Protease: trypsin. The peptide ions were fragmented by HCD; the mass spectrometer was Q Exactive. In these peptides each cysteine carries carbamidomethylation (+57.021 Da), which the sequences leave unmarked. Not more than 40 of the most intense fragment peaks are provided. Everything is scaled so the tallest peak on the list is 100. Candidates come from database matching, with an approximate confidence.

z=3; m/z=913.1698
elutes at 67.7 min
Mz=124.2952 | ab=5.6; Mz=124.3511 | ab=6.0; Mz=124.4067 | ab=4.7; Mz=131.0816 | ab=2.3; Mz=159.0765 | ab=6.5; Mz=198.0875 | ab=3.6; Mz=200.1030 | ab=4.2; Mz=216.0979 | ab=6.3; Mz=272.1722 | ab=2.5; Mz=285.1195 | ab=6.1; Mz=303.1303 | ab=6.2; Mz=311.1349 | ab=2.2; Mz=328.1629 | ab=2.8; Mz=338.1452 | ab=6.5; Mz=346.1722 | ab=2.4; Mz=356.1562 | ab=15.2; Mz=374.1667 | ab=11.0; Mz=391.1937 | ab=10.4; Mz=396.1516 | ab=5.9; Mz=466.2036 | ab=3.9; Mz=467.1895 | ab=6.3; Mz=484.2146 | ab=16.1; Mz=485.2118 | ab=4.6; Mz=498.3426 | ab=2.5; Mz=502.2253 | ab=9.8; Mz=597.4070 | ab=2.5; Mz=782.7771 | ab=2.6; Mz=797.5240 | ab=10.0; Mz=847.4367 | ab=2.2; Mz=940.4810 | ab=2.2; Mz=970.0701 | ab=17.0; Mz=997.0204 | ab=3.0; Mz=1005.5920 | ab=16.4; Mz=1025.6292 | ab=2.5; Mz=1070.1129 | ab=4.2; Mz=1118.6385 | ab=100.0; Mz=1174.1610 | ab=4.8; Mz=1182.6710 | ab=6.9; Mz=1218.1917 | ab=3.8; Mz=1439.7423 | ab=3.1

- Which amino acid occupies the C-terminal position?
  Residue: arginine (R).

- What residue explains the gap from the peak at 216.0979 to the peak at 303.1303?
  Observed difference: 87.0324. Matching residue: serine (S). Residue mass: 87.0320.

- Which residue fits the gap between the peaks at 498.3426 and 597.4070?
  The step is 99.0644; valine (V) has residue mass 99.0684 and matches it.

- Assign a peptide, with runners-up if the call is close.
  TGGSAQPEAPYSRPSLLIDSLVLLPR
Est. probability: 99%

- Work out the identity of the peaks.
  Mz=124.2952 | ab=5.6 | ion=unknown; Mz=124.3511 | ab=6.0 | ion=unknown; Mz=124.4067 | ab=4.7 | ion=unknown; Mz=131.0816 | ab=2.3 | ion=a2; Mz=159.0765 | ab=6.5 | ion=b2; Mz=198.0875 | ab=3.6 | ion=b3-H2O; Mz=200.1030 | ab=4.2 | ion=int(AQ); Mz=216.0979 | ab=6.3 | ion=b3; Mz=272.1722 | ab=2.5 | ion=y2; Mz=285.1195 | ab=6.1 | ion=b4-H2O; Mz=303.1303 | ab=6.2 | ion=b4; Mz=311.1349 | ab=2.2 | ion=unknown; Mz=328.1629 | ab=2.8 | ion=unknown; Mz=338.1452 | ab=6.5 | ion=unknown; Mz=346.1722 | ab=2.4 | ion=a5; Mz=356.1562 | ab=15.2 | ion=b5-H2O; Mz=374.1667 | ab=11.0 | ion=b5; Mz=391.1937 | ab=10.4 | ion=unknown; Mz=396.1516 | ab=5.9 | ion=unknown; Mz=466.2036 | ab=3.9 | ion=unknown; Mz=467.1895 | ab=6.3 | ion=unknown; Mz=484.2146 | ab=16.1 | ion=b6-H2O; Mz=485.2118 | ab=4.6 | ion=unknown; Mz=498.3426 | ab=2.5 | ion=y4; Mz=502.2253 | ab=9.8 | ion=b6; Mz=597.4070 | ab=2.5 | ion=y5; Mz=782.7771 | ab=2.6 | ion=unknown; Mz=797.5240 | ab=10.0 | ion=y7; Mz=847.4367 | ab=2.2 | ion=unknown; Mz=940.4810 | ab=2.2 | ion=unknown; Mz=970.0701 | ab=17.0 | ion=y17(2+); Mz=997.0204 | ab=3.0 | ion=unknown; Mz=1005.5920 | ab=16.4 | ion=y18(2+); Mz=1025.6292 | ab=2.5 | ion=y9; Mz=1070.1129 | ab=4.2 | ion=y19(2+); Mz=1118.6385 | ab=100.0 | ion=y20(2+); Mz=1174.1610 | ab=4.8 | ion=y21-NH3(2+); Mz=1182.6710 | ab=6.9 | ion=y21(2+); Mz=1218.1917 | ab=3.8 | ion=y22(2+); Mz=1439.7423 | ab=3.1 | ion=unknown

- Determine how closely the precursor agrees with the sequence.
  The theoretical m/z is 913.1676, which gives an error of +2.4 ppm.

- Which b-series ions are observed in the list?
  b2, b3, b4, b5 and b6.

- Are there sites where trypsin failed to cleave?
  There are none.

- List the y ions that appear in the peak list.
  y2, y4, y5, y7, y9, y17, y18, y19, y20, y21 and y22.